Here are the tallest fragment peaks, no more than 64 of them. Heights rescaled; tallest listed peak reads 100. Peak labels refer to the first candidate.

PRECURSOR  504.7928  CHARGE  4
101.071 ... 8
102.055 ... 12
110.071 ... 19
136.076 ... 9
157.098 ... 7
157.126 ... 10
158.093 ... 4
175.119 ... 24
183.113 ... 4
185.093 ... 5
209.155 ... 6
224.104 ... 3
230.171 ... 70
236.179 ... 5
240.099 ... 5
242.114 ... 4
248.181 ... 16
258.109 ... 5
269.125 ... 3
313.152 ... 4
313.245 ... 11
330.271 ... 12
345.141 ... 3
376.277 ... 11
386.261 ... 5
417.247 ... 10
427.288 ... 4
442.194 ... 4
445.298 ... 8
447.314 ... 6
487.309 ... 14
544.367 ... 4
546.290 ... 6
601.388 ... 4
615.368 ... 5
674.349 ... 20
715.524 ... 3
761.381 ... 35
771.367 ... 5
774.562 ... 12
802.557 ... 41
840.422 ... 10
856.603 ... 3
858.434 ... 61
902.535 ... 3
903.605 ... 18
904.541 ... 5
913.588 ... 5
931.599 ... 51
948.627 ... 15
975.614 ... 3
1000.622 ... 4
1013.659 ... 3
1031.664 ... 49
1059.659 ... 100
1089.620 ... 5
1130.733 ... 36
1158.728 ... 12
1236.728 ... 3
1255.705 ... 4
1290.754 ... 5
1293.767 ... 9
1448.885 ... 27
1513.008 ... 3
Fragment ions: [(101.071, "imm Q"), (102.055, "imm E"), (157.098, "internal-PS-CO"), (158.093, "y1-NH3"), (175.119, "y1"), (185.093, "internal-PS"), (224.104, "internal-PSG-H2O"), (230.171, "tag ion"), (240.099, "internal-EQ-H2O"), (242.114, "internal-PSG"), (258.109, "internal-EQ"), (313.152, "internal-PSGA"), (345.141, "internal-SGAE"), (417.247, "y3"), (427.288, "b2-H2O"), (442.194, "internal-PSGAE"), (445.298, "b2"), (487.309, "internal-K(tmt)E"), (546.290, "y4"), (615.368, "internal-K(tmt)EQ"), (674.349, "y6"), (715.524, "internal-K(tmt)K(tmt)"), (761.381, "y7"), (774.562, "a3"), (802.557, "b3"), (840.422, "y8-H2O"), (858.434, "y8"), (903.605, "a4"), (913.588, "b4-H2O"), (931.599, "b4"), (1031.664, "a5"), (1059.659, "b5"), (1130.733, "a6"), (1158.728, "b6")]
Interpretation: SK(tmt)K(tmt)EQVPSGAELER
Estimated probability: 99%
Elemental formula: C81[13C]8H152N22[15N]2O28; Monoisotopic mass: 2015.1417 Da; Mass error: +0.2 ppm; Share of listed intensity explained: 75%; Cleavages seen: 10 of 13; Order not shown by the fragments: S1-K2, G9-A10, L12-E13

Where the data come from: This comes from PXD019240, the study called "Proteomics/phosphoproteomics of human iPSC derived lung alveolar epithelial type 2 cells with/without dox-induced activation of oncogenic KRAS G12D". Species sampled: Homo sapiens. Experimental condition: strain: iPSC line with NKX2-1 GFP and SFTPC tdTomato reporters; material: iPSC-derived alveolar epithelial type 2 cells; genotype: doxycycline-inducible KRAS G12D in AAVS1; extract: whole proteome; tmt mix: doxycycline vs vehicle. The digest was prepared with trypsin. MS used: Q Exactive HF-X. These are deconvoluted peaks, so an ion of higher charge, the precursor included, can appear at its 1+ m/z.